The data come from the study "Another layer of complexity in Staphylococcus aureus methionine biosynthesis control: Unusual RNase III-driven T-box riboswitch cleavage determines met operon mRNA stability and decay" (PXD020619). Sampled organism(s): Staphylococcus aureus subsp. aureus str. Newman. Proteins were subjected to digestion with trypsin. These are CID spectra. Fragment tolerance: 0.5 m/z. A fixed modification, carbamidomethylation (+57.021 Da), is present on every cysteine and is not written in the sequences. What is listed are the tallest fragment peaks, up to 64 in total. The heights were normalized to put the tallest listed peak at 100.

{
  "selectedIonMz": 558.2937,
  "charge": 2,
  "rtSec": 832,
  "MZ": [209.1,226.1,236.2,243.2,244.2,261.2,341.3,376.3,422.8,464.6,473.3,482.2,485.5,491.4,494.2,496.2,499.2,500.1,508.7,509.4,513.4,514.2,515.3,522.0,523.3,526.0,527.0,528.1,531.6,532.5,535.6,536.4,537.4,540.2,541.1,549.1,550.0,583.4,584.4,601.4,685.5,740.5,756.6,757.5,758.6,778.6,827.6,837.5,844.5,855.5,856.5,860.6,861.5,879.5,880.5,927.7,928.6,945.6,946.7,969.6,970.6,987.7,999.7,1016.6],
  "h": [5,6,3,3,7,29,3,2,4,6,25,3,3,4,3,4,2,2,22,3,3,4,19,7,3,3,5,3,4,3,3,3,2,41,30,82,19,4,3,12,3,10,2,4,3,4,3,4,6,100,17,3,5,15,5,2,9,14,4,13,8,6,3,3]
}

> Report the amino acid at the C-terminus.
That is lysine (K).

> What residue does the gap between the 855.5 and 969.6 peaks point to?
The gap comes to 114.1. The residue that fits is asparagine (N), residue mass 114.0.

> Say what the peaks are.
261.2 = y2, 376.3 = y3, 601.4 = y5, 757.5 = y6, 844.5 = y7, 422.8 = y7++, 945.6 = y8, 473.3 = y8++, 1016.6 = y9, 508.7 = y9++, 515.3 = b5, 740.5 = b7, 855.5 = b8, 969.6 = b9, 243.2 = y2-H2O, 583.4 = y5-H2O, 928.6 = y8-NH3, 341.3 = b4-H2O, 837.5 = b8-H2O, 549.1 = precursor-H2O++, 856.5 = b8 13C, 946.7 = y8 13C, 970.6 = b9 13C

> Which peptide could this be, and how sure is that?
{"VATSRPQDNK": "99%"}

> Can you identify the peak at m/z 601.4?
The annotation at m/z 601.4 is y5, which stands for the last 5 residues (PQDNK), charge 1+.